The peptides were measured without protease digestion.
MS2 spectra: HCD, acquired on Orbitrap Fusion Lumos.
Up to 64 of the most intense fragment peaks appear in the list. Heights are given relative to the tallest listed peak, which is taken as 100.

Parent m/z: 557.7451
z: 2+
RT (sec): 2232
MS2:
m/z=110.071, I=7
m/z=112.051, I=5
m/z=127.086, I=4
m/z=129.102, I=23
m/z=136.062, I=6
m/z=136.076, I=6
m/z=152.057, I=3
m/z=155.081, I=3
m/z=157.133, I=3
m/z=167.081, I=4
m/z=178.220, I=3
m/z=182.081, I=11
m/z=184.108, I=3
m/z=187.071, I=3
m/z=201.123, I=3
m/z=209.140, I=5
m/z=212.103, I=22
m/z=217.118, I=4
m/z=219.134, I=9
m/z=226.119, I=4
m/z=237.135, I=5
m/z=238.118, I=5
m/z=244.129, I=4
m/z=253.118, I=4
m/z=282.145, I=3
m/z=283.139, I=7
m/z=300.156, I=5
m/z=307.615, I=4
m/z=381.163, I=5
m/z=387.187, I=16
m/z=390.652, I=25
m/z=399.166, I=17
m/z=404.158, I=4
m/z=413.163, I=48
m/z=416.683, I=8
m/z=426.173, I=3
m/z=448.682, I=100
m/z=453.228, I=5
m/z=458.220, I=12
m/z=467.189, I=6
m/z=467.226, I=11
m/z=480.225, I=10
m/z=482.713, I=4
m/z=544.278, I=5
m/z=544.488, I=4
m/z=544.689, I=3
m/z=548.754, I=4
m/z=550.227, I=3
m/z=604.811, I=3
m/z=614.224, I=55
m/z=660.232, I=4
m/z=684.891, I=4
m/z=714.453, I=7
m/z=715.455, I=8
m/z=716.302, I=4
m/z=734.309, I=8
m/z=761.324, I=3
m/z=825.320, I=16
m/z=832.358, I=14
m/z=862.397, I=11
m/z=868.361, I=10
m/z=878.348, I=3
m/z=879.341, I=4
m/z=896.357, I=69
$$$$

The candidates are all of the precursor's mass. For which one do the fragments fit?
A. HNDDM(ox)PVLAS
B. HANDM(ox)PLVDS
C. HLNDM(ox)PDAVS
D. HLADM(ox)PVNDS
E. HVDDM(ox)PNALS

Candidate E. b and y ions with a match: 2 for A, 0 for B, 1 for C, 0 for D and 10 for E.

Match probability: 98%
Interpreted peaks:
m/z 219.134: y2
m/z 878.348: y8
m/z 237.135: b2
m/z 467.189: b4
m/z 614.224: b5
m/z 307.615: b5 2+
m/z 825.320: b7
m/z 413.163: b7 2+
m/z 896.357: b8
m/z 448.682: b8 2+
m/z 201.123: y2-H2O
m/z 387.187: y4-NH3
m/z 550.227: b5-CH4SO
m/z 761.324: b7-CH4SO
m/z 404.158: b7-H2O 2+
m/z 832.358: b8-CH4SO
m/z 209.140: a2
m/z 868.361: a8
m/z 184.108: int PN-CO
m/z 212.103: int PN
m/z 283.139: int PNA
m/z 110.071: imm. H